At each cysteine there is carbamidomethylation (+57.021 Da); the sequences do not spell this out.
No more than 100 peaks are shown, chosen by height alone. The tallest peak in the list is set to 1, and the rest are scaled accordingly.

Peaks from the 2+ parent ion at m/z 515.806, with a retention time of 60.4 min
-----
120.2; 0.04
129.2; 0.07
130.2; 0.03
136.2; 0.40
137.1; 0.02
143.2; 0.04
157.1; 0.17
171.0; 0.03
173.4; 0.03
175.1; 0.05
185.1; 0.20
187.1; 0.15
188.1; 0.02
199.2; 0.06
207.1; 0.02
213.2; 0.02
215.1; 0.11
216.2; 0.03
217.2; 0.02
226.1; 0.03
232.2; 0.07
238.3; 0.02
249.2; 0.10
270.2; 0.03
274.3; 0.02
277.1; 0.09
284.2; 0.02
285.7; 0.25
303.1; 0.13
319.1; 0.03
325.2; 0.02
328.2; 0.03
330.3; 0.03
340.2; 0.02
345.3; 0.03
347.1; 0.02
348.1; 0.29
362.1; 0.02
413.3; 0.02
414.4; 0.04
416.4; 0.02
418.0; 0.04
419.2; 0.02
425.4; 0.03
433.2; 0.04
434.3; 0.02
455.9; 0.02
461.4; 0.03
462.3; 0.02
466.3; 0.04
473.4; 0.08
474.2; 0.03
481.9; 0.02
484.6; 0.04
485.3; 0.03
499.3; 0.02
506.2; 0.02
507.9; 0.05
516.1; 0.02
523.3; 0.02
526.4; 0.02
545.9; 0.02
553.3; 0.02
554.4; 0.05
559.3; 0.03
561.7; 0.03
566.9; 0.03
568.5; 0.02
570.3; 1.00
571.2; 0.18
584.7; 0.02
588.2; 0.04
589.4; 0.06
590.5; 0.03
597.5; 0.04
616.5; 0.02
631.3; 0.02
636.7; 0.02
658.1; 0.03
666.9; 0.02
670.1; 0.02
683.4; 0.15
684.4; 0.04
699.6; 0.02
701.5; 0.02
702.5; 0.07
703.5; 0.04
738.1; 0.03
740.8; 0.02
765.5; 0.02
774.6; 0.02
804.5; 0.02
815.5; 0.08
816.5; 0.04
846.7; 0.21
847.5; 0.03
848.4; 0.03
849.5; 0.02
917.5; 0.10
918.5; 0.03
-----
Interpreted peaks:
y5+	570.3
imm. Y	136.2
b3+	348.1
y5++	285.7
y7+	846.7
b2+	185.1
y5+ isotope	571.2
a2+ or y1-H2O+	157.1
y6+	683.4
y2-NH3+	215.1
y8+	917.5
y2+	232.2
y1+	175.1
y6+ isotope	684.4
b4+	461.4
y3-NH3+	328.2
y3+	345.3
y7+ isotope	847.5
y8+ isotope	918.5
Likeliest peptide: LAYLPQLGR
Chance of being right: 99%
Calculated monoisotopic mass: 1029.5971 Da
Cleavages seen: 7 of 8
Observed mass: 1029.597 Da

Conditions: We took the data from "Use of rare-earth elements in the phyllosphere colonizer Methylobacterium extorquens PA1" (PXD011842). The sample was prepared from Methylorubrum extorquens PA1. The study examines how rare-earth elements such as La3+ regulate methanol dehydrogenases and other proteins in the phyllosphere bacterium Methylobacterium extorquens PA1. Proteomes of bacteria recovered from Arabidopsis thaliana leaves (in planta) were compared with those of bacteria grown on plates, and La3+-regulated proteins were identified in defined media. Sample conditions: strain: PA1; material: bacterial cells. The peptides come from proteins digested with trypsin. The spectra come from Orbitrap Fusion, and fragmentation was by HCD. MS2 resolution: low (0.5 m/z tolerance).